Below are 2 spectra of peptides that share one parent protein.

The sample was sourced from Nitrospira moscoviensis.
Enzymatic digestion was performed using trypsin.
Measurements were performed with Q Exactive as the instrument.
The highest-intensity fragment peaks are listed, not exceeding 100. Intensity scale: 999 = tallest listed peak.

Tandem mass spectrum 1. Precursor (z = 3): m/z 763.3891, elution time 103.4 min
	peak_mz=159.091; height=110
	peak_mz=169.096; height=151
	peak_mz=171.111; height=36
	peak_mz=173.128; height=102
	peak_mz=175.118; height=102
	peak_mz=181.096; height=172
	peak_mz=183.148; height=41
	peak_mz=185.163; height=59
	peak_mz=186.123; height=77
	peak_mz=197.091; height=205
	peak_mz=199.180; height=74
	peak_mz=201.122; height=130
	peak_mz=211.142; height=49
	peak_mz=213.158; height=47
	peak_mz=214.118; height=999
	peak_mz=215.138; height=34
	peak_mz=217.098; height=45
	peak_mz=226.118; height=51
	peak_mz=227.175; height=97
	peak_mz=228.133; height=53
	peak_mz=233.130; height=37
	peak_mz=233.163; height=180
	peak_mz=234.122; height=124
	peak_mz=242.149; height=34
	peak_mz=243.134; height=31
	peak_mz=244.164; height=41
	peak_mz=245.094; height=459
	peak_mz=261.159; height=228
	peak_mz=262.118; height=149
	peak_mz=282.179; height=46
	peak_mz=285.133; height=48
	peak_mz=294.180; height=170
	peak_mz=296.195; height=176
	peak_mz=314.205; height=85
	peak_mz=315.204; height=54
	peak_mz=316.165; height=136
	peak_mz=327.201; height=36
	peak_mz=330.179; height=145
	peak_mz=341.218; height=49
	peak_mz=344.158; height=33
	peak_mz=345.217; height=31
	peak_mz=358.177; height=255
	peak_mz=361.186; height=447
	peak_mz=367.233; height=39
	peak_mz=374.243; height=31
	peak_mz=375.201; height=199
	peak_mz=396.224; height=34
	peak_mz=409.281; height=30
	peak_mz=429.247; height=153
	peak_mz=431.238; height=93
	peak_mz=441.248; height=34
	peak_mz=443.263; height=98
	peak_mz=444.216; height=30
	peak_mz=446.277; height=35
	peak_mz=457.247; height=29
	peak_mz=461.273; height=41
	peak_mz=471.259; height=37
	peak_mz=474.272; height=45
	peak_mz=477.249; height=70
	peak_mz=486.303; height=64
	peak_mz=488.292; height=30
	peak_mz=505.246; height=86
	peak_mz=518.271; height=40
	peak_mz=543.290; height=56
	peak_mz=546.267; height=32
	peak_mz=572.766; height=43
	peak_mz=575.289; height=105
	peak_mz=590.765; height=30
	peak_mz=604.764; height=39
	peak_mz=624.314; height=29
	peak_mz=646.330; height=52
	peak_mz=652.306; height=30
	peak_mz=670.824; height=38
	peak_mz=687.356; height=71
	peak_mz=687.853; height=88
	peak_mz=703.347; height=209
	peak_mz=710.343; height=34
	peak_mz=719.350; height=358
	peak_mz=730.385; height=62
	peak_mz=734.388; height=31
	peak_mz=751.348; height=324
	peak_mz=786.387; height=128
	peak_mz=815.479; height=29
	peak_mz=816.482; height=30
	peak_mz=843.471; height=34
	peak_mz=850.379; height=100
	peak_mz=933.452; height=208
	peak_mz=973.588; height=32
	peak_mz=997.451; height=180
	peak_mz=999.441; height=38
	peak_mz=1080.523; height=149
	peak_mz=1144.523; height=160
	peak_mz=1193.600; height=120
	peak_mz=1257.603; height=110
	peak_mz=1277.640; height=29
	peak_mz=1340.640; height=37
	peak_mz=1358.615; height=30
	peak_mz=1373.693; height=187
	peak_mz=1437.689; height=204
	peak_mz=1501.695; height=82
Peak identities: 294.180: y2 +FK, 431.238: y3 +H, 518.271: y4 +S, 575.289: y5 +G, 646.330: y6 +A, 703.347: y7 +G, 850.379: y8 +M(+15.99), 997.451: y9 +F, 1144.523: y10 +F, 572.766: y10(2+), 1257.603: y11 +L, 1501.695: y13 +PM(+15.99), 751.348: y13(2+), 214.118: b2 +VN, 361.186: b3 +F, 474.272: b4 +L, 786.387: y8-CH4SO, 933.452: y9-CH4SO, 1080.523: y10-CH4SO, 1193.600: y11-CH4SO, 1340.640: y12-CH4SO, 1437.689: y13-CH4SO, 719.350: y13-CH4SO(2+), 197.091: b2-NH3, 344.158: b3-NH3, 457.247: b4-NH3, 186.123: a2, 446.277: a4, 296.195: internal-LLS-H2O, 314.205: internal-LLS, 358.177: internal-IPM(+15.99), 374.243: internal-FLL, 375.201: internal-NFL, 461.273: internal-FLLS, 471.259: internal-IPM(+15.99)L, 505.246: internal-PM(+15.99)LF
Ranked matches:
- VNFLLSIPM(+15.99)LFFM(+15.99)GAGSHFK, very strong

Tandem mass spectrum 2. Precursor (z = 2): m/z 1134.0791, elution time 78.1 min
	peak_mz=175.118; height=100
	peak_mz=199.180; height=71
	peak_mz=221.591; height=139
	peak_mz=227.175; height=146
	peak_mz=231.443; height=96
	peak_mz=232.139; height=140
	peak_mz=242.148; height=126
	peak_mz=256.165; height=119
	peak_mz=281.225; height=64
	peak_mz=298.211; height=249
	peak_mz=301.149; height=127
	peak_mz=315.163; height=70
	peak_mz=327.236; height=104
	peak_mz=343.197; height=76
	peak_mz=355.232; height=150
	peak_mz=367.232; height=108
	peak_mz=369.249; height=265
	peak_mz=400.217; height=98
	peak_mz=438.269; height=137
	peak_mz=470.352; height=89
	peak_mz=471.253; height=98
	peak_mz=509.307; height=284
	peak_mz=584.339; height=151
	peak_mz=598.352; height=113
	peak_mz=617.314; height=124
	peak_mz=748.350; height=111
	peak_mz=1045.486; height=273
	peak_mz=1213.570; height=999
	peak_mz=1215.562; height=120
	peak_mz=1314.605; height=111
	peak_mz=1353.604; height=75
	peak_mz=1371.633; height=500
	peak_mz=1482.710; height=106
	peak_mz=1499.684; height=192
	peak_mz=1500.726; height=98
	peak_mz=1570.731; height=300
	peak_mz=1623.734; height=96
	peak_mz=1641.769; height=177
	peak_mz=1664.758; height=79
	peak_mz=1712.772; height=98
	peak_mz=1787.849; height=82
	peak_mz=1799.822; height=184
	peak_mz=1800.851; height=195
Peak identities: 175.118: y1 +R, 232.139: y2 +G, 617.314: y5 +AQW, 748.350: y6 +M, 1045.486: y9 +PAE, 1213.570: y11 +PA, 1314.605: y12 +T, 1371.633: y13 +G, 1499.684: y14 +Q, 1570.731: y15 +A, 1641.769: y16 +A, 1712.772: y17 +A, 1799.822: y18 +S, 227.175: b2 +II, 298.211: b3 +A, 369.249: b4 +A, 1353.604: y13-H2O, 1623.734: y16-H2O, 199.180: a2, 242.148: internal-AAV, 256.165: internal-IAA, 301.149: internal-SAAA, 355.232: internal-IAAV
Ranked matches:
- IIAAVSAAAQGTPAPAEMAQWGR, very strong

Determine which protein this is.
Urate oxidase N-terminal domain-containing protein (NITMOv2_4065, A0A0K2GHX6).

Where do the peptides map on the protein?
IIAAVSAAAQGTPAPAEMAQWGR (146-168), VNFLLSIPMLFFMGAGSHFK (176-195).

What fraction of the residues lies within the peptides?
The protein has 195 residues and they cover 43 of them (22%).